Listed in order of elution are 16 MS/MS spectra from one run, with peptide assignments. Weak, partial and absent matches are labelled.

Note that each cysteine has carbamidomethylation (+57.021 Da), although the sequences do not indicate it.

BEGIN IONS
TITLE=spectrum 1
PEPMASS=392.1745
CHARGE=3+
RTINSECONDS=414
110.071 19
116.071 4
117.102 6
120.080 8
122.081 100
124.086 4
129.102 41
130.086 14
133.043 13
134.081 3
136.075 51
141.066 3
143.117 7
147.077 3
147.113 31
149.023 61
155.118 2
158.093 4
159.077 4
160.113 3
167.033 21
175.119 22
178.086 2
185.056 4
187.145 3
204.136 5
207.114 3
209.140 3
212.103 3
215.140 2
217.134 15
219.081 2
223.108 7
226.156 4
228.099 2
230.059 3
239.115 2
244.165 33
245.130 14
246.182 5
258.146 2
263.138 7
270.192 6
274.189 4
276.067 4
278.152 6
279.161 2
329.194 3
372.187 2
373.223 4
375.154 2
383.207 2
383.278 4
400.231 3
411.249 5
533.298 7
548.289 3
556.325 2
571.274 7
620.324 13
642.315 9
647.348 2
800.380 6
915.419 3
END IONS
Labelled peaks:
175.119: y1 +R
274.189: y2 +V
411.249: y3 +H
571.274: y4 +C
642.315: y5 +A
372.187: y6^2 +T
800.380: y7 +G
915.419: y8 +D
158.093: y1-17
110.071: imm. H
133.043: imm. C(cam)
Interpretation: VCDGTACHVR
Conf.: highly likely, 90%
Could also be: n/a

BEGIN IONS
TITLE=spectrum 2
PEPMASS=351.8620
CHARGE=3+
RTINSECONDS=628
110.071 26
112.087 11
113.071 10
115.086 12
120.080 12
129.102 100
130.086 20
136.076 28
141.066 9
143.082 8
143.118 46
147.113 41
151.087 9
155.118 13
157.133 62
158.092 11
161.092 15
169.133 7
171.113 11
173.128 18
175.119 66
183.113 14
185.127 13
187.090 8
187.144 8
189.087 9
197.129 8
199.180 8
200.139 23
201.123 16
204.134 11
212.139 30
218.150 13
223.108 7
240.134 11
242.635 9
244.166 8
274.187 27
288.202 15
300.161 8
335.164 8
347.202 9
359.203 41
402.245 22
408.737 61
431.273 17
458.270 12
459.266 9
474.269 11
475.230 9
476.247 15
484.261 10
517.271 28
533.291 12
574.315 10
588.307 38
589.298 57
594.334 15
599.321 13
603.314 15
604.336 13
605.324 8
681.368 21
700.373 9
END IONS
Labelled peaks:
147.113: y1 +K
431.273: y4 +AGR
594.334: y5 +Y
681.368: y6 +S
185.127: b2 +AL
129.102: y1-18
130.086: y1-17
157.133: a2
112.087: imm. R-17
136.076: imm. Y
Interpretation: ALTSSYAGRK
Conf.: almost certain, 98%
Could also be: n/a

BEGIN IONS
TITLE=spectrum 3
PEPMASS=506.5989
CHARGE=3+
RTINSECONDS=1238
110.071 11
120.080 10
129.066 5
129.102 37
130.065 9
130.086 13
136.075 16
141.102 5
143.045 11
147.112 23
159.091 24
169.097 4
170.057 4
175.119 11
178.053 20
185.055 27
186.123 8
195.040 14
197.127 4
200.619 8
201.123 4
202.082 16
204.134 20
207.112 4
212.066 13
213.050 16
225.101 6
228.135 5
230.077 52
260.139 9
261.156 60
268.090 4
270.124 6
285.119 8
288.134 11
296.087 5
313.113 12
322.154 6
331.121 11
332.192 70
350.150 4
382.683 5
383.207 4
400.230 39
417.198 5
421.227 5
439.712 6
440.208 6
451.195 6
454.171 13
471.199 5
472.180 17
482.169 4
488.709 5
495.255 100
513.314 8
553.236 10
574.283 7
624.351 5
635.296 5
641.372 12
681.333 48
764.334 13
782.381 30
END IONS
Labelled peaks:
175.119: y1 +R
400.230: y4 +PAG
200.619: y4^2
513.314: y5 +I
641.372: y6 +Q
764.334: b7
383.207: y4-17
624.351: y6-17
110.071: imm. H
Interpretation: NPHTGQEIQIPAGR
Conf.: highly likely, 90%
Could also be: n/a
Probably mixed in: DNTWYAGGK, charge 2, m/z 506.23; its peaks: y1 147.112, y2 204.134, b2 230.077, y3 261.156, y4 332.192, y5 495.255, y6 681.333, y7 782.381

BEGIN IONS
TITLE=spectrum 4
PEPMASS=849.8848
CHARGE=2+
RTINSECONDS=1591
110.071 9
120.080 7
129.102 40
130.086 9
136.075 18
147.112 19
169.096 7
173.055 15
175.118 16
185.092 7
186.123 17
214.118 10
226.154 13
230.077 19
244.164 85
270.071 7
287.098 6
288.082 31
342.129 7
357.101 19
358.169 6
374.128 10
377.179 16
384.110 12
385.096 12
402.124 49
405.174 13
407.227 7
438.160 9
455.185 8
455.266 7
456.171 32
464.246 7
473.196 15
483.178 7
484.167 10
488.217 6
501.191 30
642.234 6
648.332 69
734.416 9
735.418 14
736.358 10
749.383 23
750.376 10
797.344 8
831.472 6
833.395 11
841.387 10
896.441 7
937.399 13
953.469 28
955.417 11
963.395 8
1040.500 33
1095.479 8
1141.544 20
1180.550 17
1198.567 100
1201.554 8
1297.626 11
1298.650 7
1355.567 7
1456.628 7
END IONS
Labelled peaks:
147.112: y1 +K
244.164: y2 +P
407.227: y3 +Y
464.246: y4 +G
648.332: y6 +PS
749.383: y7 +T
896.441: y8 +F
953.469: y9 +G
1040.500: y10 +S
1141.544: y11 +T
1198.567: y12 +G
1297.626: y13 +V
173.055: b2 +DG
288.082: b3 +D
402.124: b4 +N
501.191: b5 +V
129.102: y1-18
130.086: y1-17
226.154: y2-18
1180.550: y12-18
270.071: b3-18
384.110: b4-18
385.096: b4-17
483.178: b5-18
484.167: b5-17
642.234: b7-17
374.128: a4
473.196: a5
185.092: internal PS
186.123: internal NV-28
214.118: internal NV
230.077: internal DN
287.098: internal GDN
405.174: internal PSGY
120.080: imm. F
136.075: imm. Y
Interpretation: DGDNVGTSGFTPSGYPK
Conf.: almost certain, 99%
Could also be: n/a

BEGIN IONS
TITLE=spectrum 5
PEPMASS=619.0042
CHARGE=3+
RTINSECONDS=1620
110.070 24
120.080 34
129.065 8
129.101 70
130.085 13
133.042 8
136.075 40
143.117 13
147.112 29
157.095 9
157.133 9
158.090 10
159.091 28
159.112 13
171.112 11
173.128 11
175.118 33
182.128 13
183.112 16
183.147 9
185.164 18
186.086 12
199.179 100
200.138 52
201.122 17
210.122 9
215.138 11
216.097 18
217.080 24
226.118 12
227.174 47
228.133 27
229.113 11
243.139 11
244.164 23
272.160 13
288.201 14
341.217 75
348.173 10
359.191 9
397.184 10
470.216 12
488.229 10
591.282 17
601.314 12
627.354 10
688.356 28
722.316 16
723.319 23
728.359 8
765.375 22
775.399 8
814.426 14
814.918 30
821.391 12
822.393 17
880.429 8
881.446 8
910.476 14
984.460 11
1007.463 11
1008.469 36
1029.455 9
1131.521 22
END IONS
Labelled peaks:
147.112: y1 +K
244.164: y2 +P
341.217: y3 +P
171.112: y3^2
984.460: y8
1131.521: y9 +F
765.375: y13^2
814.918: y14^2 +V
227.174: b2 +II
129.101: y1-18
130.085: y1-17
728.359: y12-17^2
199.179: a2
120.080: imm. F
Interpretation: IIVGVNKFQQEEEPPK
Conf.: almost certain, 99%
Could also be: n/a
Probably mixed in: QVWVMGNTGSR, charge 2, m/z 617.80; its peaks: y1 175.118, b2 228.133, y6 591.282, y7 722.316, y8 821.391, y9 1007.463

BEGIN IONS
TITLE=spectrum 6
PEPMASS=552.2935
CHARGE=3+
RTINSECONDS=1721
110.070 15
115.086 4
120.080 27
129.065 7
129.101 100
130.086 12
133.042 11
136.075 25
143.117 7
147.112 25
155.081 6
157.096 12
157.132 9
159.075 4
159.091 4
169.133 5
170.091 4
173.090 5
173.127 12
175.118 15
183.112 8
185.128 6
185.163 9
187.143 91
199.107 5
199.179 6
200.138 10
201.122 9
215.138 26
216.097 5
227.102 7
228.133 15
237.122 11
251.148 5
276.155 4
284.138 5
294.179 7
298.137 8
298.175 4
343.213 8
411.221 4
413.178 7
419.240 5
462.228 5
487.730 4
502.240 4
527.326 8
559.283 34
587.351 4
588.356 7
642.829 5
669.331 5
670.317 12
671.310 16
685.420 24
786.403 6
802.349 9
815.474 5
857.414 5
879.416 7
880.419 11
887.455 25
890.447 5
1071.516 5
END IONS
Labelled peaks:
147.112: y1 +K
685.420: y6
343.213: y6^2
228.133: b2 +IN
129.101: y1-18
130.086: y1-17
200.138: a2
Interpretation: INLNDGDEVPEALKK
Conf.: about even, 60%
Could also be: something unlisted [about even, 40%]

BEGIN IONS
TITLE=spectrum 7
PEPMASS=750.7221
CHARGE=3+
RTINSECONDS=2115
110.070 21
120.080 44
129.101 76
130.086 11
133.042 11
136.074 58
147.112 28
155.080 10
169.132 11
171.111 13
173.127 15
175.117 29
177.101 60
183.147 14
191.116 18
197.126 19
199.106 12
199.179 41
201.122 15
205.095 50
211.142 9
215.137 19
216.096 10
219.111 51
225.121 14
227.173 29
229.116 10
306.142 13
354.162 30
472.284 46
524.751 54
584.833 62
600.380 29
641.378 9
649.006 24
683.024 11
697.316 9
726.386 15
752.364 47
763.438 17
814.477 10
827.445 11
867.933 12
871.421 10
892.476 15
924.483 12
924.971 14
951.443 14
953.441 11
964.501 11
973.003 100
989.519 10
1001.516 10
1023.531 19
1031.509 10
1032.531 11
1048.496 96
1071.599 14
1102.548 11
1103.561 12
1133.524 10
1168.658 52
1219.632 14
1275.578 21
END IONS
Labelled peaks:
175.117: y1 +R
472.284: y4 +PTV
600.380: y5 +K
763.438: y6 +Y
892.476: y7 +E
1219.632: y10 +TPE
867.933: y14^2
924.483: y15^2 +L
973.003: y16^2 +P
649.006: y16^3
1023.531: y17^2 +T
205.095: b2 +GF
306.142: b3 +T
1031.509: b9
964.501: y16-17^2
177.101: a2
726.386: internal PLFRPD
120.080: imm. F
136.074: imm. Y
Interpretation: GFTPLFRPDTPEEYKPTVR
Conf.: almost certain, 99%
Could also be: n/a

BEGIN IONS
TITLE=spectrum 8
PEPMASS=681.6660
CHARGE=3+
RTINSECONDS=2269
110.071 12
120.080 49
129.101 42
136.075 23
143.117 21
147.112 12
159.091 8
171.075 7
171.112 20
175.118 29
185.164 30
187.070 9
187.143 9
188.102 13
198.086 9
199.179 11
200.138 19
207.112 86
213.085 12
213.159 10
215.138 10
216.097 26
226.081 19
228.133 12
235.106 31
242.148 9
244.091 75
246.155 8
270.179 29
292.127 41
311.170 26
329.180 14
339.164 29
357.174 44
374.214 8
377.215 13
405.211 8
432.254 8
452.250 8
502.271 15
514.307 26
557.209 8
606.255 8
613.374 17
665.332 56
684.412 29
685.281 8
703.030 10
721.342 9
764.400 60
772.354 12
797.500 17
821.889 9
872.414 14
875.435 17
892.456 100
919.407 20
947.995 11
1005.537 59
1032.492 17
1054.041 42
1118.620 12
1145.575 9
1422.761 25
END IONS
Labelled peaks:
175.118: y1 +R
432.254: y4 +LGS
721.342: y7 +SSD
772.354: y13^2
821.889: y14^2 +V
872.414: y15^2 +T
187.070: b2 +EG
120.080: imm. F
Interpretation: EGLTVFRDQEFSSDLGSR
Conf.: highly likely, 90%
Could also be: n/a

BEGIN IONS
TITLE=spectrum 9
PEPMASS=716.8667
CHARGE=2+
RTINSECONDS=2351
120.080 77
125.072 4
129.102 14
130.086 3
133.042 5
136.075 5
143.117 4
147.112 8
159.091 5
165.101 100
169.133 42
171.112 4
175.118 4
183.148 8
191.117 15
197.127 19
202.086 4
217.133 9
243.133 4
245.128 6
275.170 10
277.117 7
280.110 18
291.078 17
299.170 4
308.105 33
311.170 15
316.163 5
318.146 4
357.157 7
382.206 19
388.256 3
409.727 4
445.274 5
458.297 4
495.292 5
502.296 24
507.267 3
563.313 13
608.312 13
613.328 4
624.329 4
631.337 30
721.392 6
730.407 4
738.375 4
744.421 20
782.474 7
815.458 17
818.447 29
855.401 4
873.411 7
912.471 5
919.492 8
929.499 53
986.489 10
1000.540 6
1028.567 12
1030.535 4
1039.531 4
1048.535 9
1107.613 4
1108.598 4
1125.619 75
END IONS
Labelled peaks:
147.112: y1 +K
275.170: y3 +GA
388.256: y4 +L
445.274: y5 +G
502.296: y6 +G
631.337: y7 +E
744.421: y8 +I
815.458: y9 +A
929.499: y10 +N
1028.567: y11 +V
1125.619: y12 +P
563.313: y12^2
308.105: b2 +FC
129.102: y1-18
130.086: y1-17
613.328: y7-18
912.471: y10-17
1107.613: y12-18
1108.598: y12-17
280.110: a2
169.133: internal PV-28
197.127: internal PV
243.133: internal IE
299.170: internal NAI
311.170: internal PVN
357.157: internal CPV
382.206: internal PVNA
495.292: internal PVNAI
624.329: internal PVNAIE
120.080: imm. F
133.042: imm. C(cam)
Interpretation: FCPVNAIEGGLGAK
Conf.: almost certain, 99%
Could also be: n/a
Probably mixed in: GLM[Oxidation]AKPDGSIIETPITANFR, charge 3, m/z 716.38; its peaks: b2 171.112, y1 175.118, b3 318.146, y4 507.267, y5 608.312, y6 721.392, y7 818.447, b9 873.411, y8 919.492, b10 986.489, y9 1048.535

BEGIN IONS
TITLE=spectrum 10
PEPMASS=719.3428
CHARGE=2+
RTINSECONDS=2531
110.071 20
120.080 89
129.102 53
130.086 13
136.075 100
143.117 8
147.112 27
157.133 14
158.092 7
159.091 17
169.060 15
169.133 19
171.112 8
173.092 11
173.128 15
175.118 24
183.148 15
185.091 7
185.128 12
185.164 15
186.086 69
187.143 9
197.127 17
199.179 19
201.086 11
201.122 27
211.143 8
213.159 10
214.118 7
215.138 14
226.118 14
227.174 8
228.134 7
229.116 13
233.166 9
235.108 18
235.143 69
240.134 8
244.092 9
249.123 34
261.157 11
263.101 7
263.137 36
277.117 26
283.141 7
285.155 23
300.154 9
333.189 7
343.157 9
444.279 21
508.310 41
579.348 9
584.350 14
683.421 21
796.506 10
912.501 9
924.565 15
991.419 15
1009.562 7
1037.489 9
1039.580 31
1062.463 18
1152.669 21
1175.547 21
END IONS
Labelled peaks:
147.112: y1 +K
333.189: y2 +W
991.419: y7
1062.463: y8 +A
1175.547: y9 +L
263.137: b2 +YV
129.102: y1-18
130.086: y1-17
235.143: a2
300.154: internal LAD
136.075: imm. Y
159.091: imm. W
Interpretation: YVLADENNWWK
Conf.: almost certain, 99%
Could also be: n/a

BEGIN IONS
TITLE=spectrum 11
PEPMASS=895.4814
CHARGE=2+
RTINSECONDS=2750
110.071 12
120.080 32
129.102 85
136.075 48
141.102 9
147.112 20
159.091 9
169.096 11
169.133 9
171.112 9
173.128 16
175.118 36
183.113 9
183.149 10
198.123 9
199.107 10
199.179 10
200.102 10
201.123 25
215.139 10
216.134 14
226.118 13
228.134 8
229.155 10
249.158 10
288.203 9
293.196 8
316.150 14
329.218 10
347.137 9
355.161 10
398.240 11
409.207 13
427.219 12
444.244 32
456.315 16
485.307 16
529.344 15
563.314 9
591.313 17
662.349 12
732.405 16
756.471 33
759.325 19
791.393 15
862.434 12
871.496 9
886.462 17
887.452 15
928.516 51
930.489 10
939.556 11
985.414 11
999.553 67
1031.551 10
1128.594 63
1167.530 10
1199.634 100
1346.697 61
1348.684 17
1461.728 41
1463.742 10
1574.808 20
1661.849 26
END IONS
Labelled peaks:
175.118: y1 +R
288.203: y2 +L
529.344: y5 +GAL
756.471: y7 +NI
871.496: y8 +D
928.516: y9 +G
999.553: y10 +A
1128.594: y11 +E
1199.634: y12 +A
1346.697: y13 +F
1461.728: y14 +D
1574.808: y15 +L
1661.849: y16 +S
216.134: b2 +KS
329.218: b3 +L
444.244: b4 +D
591.313: b5 +F
662.349: b6 +A
791.393: b7 +E
862.434: b8 +A
198.123: b2-18
199.107: b2-17
427.219: b4-17
563.314: a5
886.462: prec-18^2
171.112: internal IG
173.128: internal SL-28
183.113: internal SL-18
201.123: internal SL
228.134: internal NI
316.150: internal SLD
120.080: imm. F
Interpretation: KSLDFAEAGDNIGALLR
Conf.: highly likely, 90%
Could also be: n/a

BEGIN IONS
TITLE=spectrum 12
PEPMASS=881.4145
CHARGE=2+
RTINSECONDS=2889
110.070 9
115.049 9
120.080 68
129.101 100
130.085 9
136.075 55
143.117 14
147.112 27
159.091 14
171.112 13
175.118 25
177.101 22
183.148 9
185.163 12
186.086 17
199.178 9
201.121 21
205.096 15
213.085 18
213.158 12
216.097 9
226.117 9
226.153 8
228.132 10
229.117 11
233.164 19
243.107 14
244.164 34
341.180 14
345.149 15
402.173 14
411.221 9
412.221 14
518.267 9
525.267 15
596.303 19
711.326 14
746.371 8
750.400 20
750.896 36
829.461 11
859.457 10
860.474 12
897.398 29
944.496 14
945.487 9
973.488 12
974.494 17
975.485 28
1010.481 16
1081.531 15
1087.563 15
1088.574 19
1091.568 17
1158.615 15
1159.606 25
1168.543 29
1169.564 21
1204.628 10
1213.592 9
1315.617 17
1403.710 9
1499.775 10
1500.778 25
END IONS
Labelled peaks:
147.112: y1 +K
411.221: y3 +YT
525.267: y4 +N
596.303: y5 +A
711.326: y6 +D
897.398: y7 +W
1010.481: y8 +I
1081.531: y9 +A
1168.543: y10 +S
1315.617: y11 +F
205.096: b2 +GF
129.101: y1-18
130.085: y1-17
177.101: a2
243.107: internal GGQ
120.080: imm. F
136.075: imm. Y
159.091: imm. W
Interpretation: GFGGQFSAIWDANYTK
Conf.: almost certain, 99%
Could also be: n/a

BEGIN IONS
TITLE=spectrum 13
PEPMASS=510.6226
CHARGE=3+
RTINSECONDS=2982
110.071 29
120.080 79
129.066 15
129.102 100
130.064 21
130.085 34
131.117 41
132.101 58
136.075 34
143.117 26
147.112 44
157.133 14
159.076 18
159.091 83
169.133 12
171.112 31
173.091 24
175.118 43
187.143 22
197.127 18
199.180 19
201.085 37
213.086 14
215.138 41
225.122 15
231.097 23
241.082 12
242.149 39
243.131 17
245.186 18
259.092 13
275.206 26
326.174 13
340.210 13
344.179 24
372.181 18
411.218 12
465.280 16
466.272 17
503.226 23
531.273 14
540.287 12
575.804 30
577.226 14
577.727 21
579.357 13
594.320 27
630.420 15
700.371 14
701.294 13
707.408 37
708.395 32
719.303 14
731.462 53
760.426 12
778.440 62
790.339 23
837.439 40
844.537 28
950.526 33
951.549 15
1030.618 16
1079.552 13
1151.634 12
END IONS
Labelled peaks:
147.112: y1 +K
275.206: y2 +K
630.420: y5 +ELL
731.462: y6 +T
844.537: y7 +L
1030.618: y8 +W
242.149: b2 +LQ
129.102: y1-18
130.085: y1-17
700.371: y11-17^2
225.122: b2-17
344.179: internal LTE
159.091: imm. W
Interpretation: LQEEWLTELLKK
Conf.: almost certain, 99%
Could also be: n/a
Probably mixed in: KGADMESAVAELEELYKR, charge 4, m/z 510.51; its peaks: y1 175.118, y3 466.272, b5 503.226, y4 579.357, y5 708.395, b7 719.303, b8 790.339, y6 837.439, y7 950.526

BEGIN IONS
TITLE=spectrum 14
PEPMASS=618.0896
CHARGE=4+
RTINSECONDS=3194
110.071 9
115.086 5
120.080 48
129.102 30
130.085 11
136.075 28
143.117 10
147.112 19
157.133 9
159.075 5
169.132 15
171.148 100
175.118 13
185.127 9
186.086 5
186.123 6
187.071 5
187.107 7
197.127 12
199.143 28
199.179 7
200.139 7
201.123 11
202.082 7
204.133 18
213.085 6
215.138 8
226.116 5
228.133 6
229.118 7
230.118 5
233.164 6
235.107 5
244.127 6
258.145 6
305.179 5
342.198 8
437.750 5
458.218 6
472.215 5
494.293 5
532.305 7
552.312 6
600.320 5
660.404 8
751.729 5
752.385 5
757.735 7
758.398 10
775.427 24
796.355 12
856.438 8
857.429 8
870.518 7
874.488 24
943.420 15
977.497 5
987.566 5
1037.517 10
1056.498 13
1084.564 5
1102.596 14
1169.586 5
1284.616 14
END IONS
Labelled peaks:
147.112: y1 +K
204.133: y2 +G
305.179: y3 +T
532.305: y5 +NL
660.404: y6 +K
775.427: y7 +D
874.488: y8 +V
437.750: y8^2
987.566: y9 +L
494.293: y9^2
1102.596: y10 +D
757.735: y21^3
199.143: b2 +VV
129.102: y1-18
130.085: y1-17
186.123: y2-18
187.107: y2-17
201.123: y4-17^2
258.145: y5-17^2
758.398: y7-17
171.148: a2
159.075: internal GT
197.127: internal LT-18
200.139: internal NL-28
202.082: internal SGG
215.138: internal LT
228.133: internal NL
229.118: internal LD
244.127: internal DK
342.198: internal LLD
110.071: imm. H
120.080: imm. F
Interpretation: VVSGGTENHLFLLDLVDKNLTGK
Conf.: highly likely, 90%
Could also be: n/a

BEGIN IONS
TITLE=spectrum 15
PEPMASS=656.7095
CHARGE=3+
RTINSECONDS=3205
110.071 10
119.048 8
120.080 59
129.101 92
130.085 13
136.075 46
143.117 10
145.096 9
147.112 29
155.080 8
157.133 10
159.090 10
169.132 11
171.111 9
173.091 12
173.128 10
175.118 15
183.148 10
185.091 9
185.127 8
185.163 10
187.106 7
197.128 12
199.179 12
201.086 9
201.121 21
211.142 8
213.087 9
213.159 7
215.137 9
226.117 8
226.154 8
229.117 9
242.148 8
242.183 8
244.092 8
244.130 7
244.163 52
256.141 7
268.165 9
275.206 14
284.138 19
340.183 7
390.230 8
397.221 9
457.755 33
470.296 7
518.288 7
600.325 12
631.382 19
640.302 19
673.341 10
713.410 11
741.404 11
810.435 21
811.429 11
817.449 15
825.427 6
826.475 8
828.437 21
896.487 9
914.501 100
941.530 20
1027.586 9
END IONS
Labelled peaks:
147.112: y1 +K
275.206: y2 +K
390.230: y3 +D
518.288: y4 +Q
631.382: y5 +L
817.449: y6 +W
914.501: y7 +P
457.755: y7^2
1027.586: y8 +L
229.117: b2 +DL
470.296: b4 +KL
741.404: b7 +DGV
828.437: b8 +S
941.530: b9 +L
129.101: y1-18
130.085: y1-17
187.106: y3-17^2
896.487: y7-18
340.183: b3-17
810.435: b8-18
201.121: a2
713.410: a7
397.221: internal LPW
640.302: internal PWLQD
159.090: imm. W
Interpretation: DLKLDGVSLLPWLQDKK
Conf.: almost certain, 99%
Could also be: n/a

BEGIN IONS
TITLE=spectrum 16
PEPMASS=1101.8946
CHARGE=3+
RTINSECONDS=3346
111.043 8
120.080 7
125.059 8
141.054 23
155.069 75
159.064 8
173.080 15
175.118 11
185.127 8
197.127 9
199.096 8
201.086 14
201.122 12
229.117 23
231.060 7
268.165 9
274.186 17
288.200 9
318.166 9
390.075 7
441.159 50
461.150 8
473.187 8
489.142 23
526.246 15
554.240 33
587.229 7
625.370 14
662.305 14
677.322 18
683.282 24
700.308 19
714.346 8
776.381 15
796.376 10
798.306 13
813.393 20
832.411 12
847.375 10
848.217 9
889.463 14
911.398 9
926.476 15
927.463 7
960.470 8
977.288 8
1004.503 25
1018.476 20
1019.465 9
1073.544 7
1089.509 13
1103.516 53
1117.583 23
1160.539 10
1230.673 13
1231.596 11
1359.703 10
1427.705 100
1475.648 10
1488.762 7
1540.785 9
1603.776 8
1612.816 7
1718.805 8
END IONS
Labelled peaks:
175.118: y1 +R
274.186: y2 +V
662.305: y6
832.411: y8 +GI
1018.476: y10 +GE
1089.509: y11 +A
1160.539: y12 +A
441.159: b4
554.240: b5 +L
683.282: b6 +E
526.246: a5
473.187: internal DDLE
Interpretation: [Gln->pyro-Glu]-QVDDLEELDIGIQALAAIPVGAAGEGIGESDVR
Conf.: more likely than not, 70%
Could also be: [Gln->pyro-Glu]-QVDDLEELDIGIQAIAAIPVGAAGEGIGESDVR [less likely, 20%]
These differ only by I and L, which have the same mass.

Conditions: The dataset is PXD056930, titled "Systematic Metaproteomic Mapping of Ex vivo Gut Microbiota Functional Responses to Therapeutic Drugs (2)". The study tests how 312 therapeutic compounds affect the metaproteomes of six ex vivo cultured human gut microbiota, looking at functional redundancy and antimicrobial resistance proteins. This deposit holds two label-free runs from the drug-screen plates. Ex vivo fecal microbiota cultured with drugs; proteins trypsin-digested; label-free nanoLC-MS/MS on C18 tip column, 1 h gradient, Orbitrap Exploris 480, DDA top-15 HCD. The sample: organism: human gut metagenome; material: feces (ex vivo cultured gut microbiota). The protease here was trypsin. Instrument: Orbitrap Exploris 480 (fragmentation by HCD).